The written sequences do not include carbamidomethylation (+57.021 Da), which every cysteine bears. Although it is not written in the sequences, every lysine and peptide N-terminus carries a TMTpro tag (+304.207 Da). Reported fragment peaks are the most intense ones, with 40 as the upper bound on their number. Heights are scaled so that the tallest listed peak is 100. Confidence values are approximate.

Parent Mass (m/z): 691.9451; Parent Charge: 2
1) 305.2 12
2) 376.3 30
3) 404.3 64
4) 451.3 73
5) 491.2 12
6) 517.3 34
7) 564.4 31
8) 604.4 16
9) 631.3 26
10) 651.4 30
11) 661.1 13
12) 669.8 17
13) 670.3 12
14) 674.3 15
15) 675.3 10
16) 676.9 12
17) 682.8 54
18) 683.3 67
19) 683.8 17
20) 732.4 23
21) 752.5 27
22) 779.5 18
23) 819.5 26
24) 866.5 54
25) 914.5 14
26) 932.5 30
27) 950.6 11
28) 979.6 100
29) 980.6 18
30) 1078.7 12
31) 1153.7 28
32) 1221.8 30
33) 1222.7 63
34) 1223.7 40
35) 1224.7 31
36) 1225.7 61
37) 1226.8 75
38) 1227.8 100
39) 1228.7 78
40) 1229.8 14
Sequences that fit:
1. VLNTSLK (confidence 99%)
Modified residues: only the fixed ones; Molecular formula: C50[13C]14H113N11[15N]4O17; Calculated mass: 1381.8790 Da; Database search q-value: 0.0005; Species: Homo sapiens; Neutral mass: 1381.876 Da; Residues the ladder does not order: none
Fragment ions:
1) 305.2 12 unknown
2) 376.3 30 a1
3) 404.3 64 b1
4) 451.3 73 y1
5) 491.2 12 unknown
6) 517.3 34 b2
7) 564.4 31 y2
8) 604.4 16 unknown
9) 631.3 26 b3
10) 651.4 30 y3
11) 661.1 13 unknown
12) 669.8 17 unknown
13) 670.3 12 unknown
14) 674.3 15 unknown
15) 675.3 10 unknown
16) 676.9 12 unknown
17) 682.8 54 precursor-H2O++
18) 683.3 67 unknown
19) 683.8 17 unknown
20) 732.4 23 b4
21) 752.5 27 y4
22) 779.5 18 unknown
23) 819.5 26 b5
24) 866.5 54 y5
25) 914.5 14 b6-H2O
26) 932.5 30 b6
27) 950.6 11 unknown
28) 979.6 100 y6
29) 980.6 18 y6 isotope
30) 1078.7 12 unknown
31) 1153.7 28 unknown
32) 1221.8 30 unknown
33) 1222.7 63 unknown
34) 1223.7 40 unknown
35) 1224.7 31 unknown
36) 1225.7 61 unknown
37) 1226.8 75 unknown
38) 1227.8 100 unknown
39) 1228.7 78 unknown
40) 1229.8 14 unknown

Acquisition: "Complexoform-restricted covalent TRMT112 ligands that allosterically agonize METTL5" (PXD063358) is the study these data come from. Derived from Homo sapiens. Protease used: trypsin. These are CID spectra. MS2 resolution: low (0.5 m/z tolerance).